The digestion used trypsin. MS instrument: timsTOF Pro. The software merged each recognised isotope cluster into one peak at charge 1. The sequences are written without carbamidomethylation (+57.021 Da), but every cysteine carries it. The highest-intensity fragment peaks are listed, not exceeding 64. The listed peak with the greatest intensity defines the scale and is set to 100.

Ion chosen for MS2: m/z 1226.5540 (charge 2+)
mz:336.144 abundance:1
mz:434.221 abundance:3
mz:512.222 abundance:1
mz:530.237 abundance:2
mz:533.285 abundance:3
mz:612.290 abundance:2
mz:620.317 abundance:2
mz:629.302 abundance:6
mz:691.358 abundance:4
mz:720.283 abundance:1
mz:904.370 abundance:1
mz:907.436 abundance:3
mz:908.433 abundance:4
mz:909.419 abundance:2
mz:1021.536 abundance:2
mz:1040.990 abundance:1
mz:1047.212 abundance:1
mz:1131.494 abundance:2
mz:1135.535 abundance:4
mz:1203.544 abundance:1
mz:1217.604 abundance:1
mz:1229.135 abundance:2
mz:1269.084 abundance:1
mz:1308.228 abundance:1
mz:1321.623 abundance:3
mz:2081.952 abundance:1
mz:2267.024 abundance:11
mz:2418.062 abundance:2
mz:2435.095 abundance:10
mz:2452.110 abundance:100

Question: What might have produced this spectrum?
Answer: GQWGTVCDNLWDLTDASVVCR, probability 0.99

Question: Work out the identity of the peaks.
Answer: y3 434.22, b5-H2O 512.22, b5 530.24, y4 533.29, y5 620.32, b6 629.30, y6 691.36, b8 904.37, y8 907.44, y8 M+1 908.43, y18^2 1040.99, b10 1131.49, y10 1135.54, y11 1321.62, y19 2267.02, p 2452.11

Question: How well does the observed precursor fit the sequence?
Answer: Taking 1226.5546 as the calculated m/z, the error equals -0.5 ppm.

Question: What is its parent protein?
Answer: Galectin-3-binding protein (LGALS3BP, Q08380), residues 43 to 63.

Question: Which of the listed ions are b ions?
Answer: b5, b6, b8 and b10.